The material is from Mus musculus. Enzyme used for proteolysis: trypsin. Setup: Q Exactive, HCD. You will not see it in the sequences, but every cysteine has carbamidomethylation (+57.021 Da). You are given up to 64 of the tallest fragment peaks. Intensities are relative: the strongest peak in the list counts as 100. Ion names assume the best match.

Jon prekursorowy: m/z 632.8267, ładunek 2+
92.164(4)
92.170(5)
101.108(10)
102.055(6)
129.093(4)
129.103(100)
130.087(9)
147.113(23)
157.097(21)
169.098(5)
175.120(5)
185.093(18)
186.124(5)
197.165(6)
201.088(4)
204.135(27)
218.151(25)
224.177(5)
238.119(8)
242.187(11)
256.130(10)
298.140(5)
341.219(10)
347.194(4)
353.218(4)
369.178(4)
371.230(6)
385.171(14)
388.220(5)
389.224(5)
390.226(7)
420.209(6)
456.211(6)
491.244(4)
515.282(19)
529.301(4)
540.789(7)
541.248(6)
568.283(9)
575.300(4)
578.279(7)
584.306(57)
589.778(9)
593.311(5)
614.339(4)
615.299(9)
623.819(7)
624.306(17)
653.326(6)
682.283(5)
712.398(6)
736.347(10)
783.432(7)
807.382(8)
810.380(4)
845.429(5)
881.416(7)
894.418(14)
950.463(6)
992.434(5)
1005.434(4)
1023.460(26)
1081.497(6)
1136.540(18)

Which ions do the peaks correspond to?
147.113 y_1 +K
204.135 y_2 +G
420.209 y_4 +SE
491.244 y_5 +A
578.279 y_6 +S
736.347 y_8 +SA
807.382 y_9 +A
894.418 y_10 +S
1023.460 y_11 +E
1136.540 y_12 +L
242.187 b_2 +KL
371.230 b_3 +E
529.301 b_5 +SA
845.429 b_9
129.103 y_1-H2O
130.087 y_1-NH3
186.124 y_2-H2O
224.177 b_2-H2O
353.218 b_3-H2O
101.108 a_1
623.819 parent-H2O++
624.306 parent-NH3++
102.055 Imm-E

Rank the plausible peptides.
1. KLESASASASEGK (secure)